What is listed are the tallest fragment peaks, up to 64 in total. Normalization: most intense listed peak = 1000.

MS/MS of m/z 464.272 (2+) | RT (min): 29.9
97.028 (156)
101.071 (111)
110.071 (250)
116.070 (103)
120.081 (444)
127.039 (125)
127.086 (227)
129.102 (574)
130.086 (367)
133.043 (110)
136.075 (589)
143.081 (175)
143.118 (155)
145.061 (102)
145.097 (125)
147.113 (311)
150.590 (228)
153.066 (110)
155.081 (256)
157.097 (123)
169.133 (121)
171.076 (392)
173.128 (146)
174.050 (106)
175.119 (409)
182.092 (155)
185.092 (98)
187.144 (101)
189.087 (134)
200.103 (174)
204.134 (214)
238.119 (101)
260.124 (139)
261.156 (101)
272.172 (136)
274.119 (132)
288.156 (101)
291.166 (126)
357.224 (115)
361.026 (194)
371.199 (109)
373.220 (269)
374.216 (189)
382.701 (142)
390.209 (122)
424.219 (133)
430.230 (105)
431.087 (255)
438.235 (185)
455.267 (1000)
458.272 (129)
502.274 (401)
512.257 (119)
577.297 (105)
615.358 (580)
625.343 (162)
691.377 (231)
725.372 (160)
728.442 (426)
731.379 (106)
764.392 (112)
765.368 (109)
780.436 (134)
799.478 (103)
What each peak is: 175.119: y1, 374.216: y3, 502.274: y4, 615.358: y5, 728.442: y6, 799.478: y7, 200.103: b2, 182.092: b2-H2O, 101.071: a1, 455.267: p-H2O^2
Proposed peptide: QAILQQAR
P(correct): 0.99
Share of listed intensity explained: 27%
Precursor neutral mass: 926.529 Da
Termini: one end was not made by the enzyme
Order taken from the database: Q6-A7

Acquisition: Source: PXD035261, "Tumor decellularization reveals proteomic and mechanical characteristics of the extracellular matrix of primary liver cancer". The biological material was derived from Homo sapiens. Protease for the digest: trypsin. MS instrument: Orbitrap Fusion Lumos | fragmentation: HCD.